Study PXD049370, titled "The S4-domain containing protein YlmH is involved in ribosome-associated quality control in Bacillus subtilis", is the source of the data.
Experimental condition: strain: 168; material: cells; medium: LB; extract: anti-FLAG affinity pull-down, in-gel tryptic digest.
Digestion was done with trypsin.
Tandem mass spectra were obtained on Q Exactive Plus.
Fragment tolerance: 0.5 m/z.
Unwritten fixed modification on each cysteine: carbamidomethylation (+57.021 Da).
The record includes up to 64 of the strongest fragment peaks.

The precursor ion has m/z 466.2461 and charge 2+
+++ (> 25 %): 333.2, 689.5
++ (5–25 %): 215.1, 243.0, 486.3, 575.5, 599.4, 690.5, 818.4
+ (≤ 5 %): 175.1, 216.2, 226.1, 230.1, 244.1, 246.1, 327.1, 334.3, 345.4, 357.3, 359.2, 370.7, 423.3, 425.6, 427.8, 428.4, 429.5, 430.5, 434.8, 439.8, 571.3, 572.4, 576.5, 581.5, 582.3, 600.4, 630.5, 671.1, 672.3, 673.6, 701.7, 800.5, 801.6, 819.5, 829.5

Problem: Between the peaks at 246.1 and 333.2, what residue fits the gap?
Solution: Here the gap is 87.1, a match for serine (S) with its residue mass of 87.0.

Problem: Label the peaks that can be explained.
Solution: 175.1 [y1 +R], 246.1 [y2 +A], 333.2 [y3 +S], 575.5 [y5 +EL], 689.5 [y6 +N], 818.4 [y7 +E], 243.0 [b2 +IE], 357.3 [b3 +N], 486.3 [b4 +E], 599.4 [b5 +L], 428.4 [y4-H2O], 672.3 [y6-NH3], 800.5 [y7-H2O], 226.1 [b2-NH3], 582.3 [b5-NH3], 215.1 [a2], 571.3 [a5], 576.5 [y5 13C], 600.4 [b5 13C], 690.5 [y6 13C], 801.6 [y7-H2O 13C], 819.5 [y7 13C]

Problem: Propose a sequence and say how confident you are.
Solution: IENELSAR, probability 99%

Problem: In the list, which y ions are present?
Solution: y1, y2, y3, y5, y6 and y7.

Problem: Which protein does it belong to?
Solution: Penicillin-binding protein 4 (pbpD, P40750), residues 305 to 312.

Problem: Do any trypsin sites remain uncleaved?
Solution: It has none.